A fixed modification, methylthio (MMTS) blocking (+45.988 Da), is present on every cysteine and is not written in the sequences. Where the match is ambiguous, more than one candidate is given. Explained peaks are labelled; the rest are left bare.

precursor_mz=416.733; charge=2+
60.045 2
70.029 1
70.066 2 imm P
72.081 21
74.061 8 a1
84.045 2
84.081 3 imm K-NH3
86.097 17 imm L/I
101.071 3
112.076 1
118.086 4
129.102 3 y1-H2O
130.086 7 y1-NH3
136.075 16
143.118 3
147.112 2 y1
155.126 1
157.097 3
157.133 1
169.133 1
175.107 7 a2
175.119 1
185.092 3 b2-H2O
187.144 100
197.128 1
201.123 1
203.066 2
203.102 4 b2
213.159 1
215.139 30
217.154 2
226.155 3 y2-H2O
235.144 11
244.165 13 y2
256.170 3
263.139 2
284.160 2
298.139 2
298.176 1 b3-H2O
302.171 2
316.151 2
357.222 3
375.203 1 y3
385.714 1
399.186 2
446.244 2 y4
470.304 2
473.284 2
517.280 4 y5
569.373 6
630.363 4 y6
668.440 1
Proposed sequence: TTLAAMPK
How sure: 0.99
PTMs: none; Chemical formula: C36H65N9O11S; Explained intensity: 26%; Backbone bonds with an ion: 6 of 7; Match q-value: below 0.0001; From protein: Ergosterol biosynthetic protein 28 (ERG28, P40030); Taxon: Saccharomyces cerevisiae; Observed mass: 831.451 Da; Residues the ladder does not order: none

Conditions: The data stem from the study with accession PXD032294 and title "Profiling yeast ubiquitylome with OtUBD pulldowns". This one is from Saccharomyces cerevisiae. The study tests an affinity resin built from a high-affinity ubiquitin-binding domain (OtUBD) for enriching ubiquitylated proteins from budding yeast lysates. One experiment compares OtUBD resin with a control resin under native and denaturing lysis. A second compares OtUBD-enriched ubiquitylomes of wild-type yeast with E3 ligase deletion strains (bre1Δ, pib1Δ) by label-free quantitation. Experimental condition: material: whole cell lysate, affinity pulldown eluate; medium: YPD; time: mid-exponential phase. Digest: trypsin. Analysis was carried out on Q Exactive.